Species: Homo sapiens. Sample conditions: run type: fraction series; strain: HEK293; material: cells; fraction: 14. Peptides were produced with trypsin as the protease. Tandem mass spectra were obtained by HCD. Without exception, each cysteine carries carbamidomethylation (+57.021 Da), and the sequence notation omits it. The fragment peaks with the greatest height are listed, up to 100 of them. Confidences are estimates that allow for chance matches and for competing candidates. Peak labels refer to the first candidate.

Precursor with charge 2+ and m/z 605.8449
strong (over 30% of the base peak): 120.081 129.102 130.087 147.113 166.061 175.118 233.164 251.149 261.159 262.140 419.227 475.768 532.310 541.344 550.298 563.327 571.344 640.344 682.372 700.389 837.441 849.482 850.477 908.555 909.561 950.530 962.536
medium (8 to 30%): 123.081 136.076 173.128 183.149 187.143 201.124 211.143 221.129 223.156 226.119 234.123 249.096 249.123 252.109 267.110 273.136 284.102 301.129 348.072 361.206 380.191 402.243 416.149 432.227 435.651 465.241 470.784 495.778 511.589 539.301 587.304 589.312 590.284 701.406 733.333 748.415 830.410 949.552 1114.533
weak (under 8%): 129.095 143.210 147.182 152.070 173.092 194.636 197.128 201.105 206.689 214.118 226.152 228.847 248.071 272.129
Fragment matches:
* 120.081 = imm(F)
* 129.102 = y1-H2O
* 130.087 = y1-NH3
* 147.113 = y1
* 183.149 = int(PI-CO)
* 211.143 = int(PI)
* 223.156 = int(LH-CO)
* 233.164 = a2
* 249.096 = int(HE-H2O)
* 251.149 = int(LH)
* 261.159 = b2
* 262.140 = y2
* 267.110 = int(HE)
* 361.206 = y3
* 380.191 = int(LHE)
* 419.227 = y7 2+
* 475.768 = y8 2+
* 532.310 = y9 2+
* 571.344 = y5
* 640.344 = b5
* 682.372 = y6-H2O
* 700.389 = y6
* 837.441 = y7
* 850.477 = b7
* 949.552 = b8
* 950.530 = y8
Top candidate: FLLHEPIVN[Deamidated]K - very strong
Modified residues: deamidation on N9
Calculated mass: 1209.6758 Da
Explained intensity: 55%
Bond coverage: 8 of 9
Protein's organism: Homo sapiens
Measured neutral mass: 1209.675 Da